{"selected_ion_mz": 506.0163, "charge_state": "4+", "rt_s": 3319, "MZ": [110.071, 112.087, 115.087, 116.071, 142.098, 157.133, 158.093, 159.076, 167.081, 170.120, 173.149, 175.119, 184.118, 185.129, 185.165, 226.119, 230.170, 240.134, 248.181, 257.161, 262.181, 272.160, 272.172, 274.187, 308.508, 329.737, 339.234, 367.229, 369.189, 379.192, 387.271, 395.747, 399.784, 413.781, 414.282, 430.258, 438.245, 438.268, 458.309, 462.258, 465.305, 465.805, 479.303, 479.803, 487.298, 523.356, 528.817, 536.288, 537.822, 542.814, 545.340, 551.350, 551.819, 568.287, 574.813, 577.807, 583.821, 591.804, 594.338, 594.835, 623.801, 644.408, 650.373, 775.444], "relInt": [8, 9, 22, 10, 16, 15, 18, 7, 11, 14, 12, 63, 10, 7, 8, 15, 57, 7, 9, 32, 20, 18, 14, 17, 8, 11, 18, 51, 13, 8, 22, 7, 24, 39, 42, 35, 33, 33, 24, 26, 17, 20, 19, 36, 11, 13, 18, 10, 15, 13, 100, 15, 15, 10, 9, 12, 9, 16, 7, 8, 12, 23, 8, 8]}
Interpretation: [TMT6plex]-HAIM[Oxidation]RS[Phospho]PQMVSAIVR
ID confidence: confident, 99%
Modifications: a TMT 6/10/11-plex tag on the N-terminus, oxidation on M4 and phosphorylation on S6
Theoretical neutral mass: 2020.0314 Da
Backbone bonds with an ion: 10 of 14
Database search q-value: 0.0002
From protein: Catenin beta-1 (CTNNB1, P35222)
Protein positions: 186-200
Residues whose order the peaks leave open: M4-Q8
Labelled peaks:
| m/z | ion |
|---|---|
| 110.07 | imm(H) |
| 112.09 | imm(R-17) |
| 157.13 | internal AI-28 |
| 158.09 | y1-17 |
| 159.08 | internal SA |
| 175.12 | y1 |
| 184.12 | b1^2 |
| 185.13 | internal AI |
| 226.12 | internal PQ |
| 230.17 | whole tag |
| 257.16 | y2-17 |
| 272.16 | internal SAI |
| 274.19 | y2 |
| 339.23 | a1 |
| 367.23 | b1 |
| 387.27 | y3 |
| 438.27 | b2 |
| 458.31 | y4 |
| 462.26 | b6-98^2 |
| 523.36 | a3 |
| 545.34 | y5 |
| 551.35 | b3 |
| 574.81 | b8-98^2 |
| 623.80 | b8^2 |
| 644.41 | y6 |
| 775.44 | y7 |

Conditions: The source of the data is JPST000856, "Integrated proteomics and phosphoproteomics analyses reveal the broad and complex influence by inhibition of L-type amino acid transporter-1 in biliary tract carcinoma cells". The biological material was derived from Homo sapiens. The sample: strain: HuCCT1; material: biliary tract cancer cells; extract: IMAC phosphopeptide enrichment. Cleavage enzyme: trypsin. The instrument was Q Exactive.